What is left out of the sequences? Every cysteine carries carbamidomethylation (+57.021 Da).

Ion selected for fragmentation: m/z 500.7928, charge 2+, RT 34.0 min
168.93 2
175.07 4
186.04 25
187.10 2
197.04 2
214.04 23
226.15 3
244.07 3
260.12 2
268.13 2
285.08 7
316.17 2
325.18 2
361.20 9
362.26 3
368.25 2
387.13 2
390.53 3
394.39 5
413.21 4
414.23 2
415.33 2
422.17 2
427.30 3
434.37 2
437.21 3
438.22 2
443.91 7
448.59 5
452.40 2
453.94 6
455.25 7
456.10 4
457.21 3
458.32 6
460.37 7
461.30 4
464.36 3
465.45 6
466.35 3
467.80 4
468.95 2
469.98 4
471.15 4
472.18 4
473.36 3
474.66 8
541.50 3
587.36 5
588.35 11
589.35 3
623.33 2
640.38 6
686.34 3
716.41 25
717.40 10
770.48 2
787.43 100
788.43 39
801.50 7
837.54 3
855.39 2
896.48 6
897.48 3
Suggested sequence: NVAQQVTLK - 99%
Formula: C43H77N13O14
Theoretical neutral mass: 999.5713 Da
Matched intensity: 63%
Backbone bonds with an ion: 6 of 8
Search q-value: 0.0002
Protein: GRAM domain-containing protein (TCDM_07814, V5D9R6)
Precursor neutral mass: 999.571 Da
Matched peaks:
168.93 2 n/a
175.07 4 n/a
186.04 25 a2+
187.10 2 n/a
197.04 2 b2-NH3+
214.04 23 b2+
226.15 3 n/a
244.07 3 n/a
260.12 2 y2+
268.13 2 b3-NH3+
285.08 7 b3+
316.17 2 n/a
325.18 2 n/a
361.20 9 y3+
362.26 3 y3+ iso1
368.25 2 n/a
387.13 2 n/a
390.53 3 n/a
394.39 5 n/a
413.21 4 b4+
414.23 2 n/a
415.33 2 n/a
422.17 2 n/a
427.30 3 n/a
434.37 2 n/a
437.21 3 n/a
438.22 2 n/a
443.91 7 n/a
448.59 5 n/a
452.40 2 n/a
453.94 6 n/a
455.25 7 n/a
456.10 4 n/a
457.21 3 n/a
458.32 6 n/a
460.37 7 y4+
461.30 4 n/a
464.36 3 n/a
465.45 6 n/a
466.35 3 n/a
467.80 4 n/a
468.95 2 n/a
469.98 4 n/a
471.15 4 n/a
472.18 4 n/a
473.36 3 n/a
474.66 8 n/a
541.50 3 n/a
587.36 5 n/a
588.35 11 y5+
589.35 3 y5+ iso1
623.33 2 b6-NH3+
640.38 6 b6+
686.34 3 n/a
716.41 25 y6+
717.40 10 y6+ iso1
770.48 2 y7-NH3+
787.43 100 y7+
788.43 39 y7+ iso1
801.50 7 n/a
837.54 3 n/a
855.39 2 n/a
896.48 6 n/a
897.48 3 n/a

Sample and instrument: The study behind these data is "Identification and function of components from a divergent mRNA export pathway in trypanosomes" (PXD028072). The biological source of the sample is Trypanosoma cruzi Dm28c. Recorded for this sample: strain: Dm28c; genotype: wild type. Protein cleavage by trypsin. The peptides were measured on LTQ Orbitrap XL ETD. Fragment masses are of low resolution, good to about 0.5 m/z.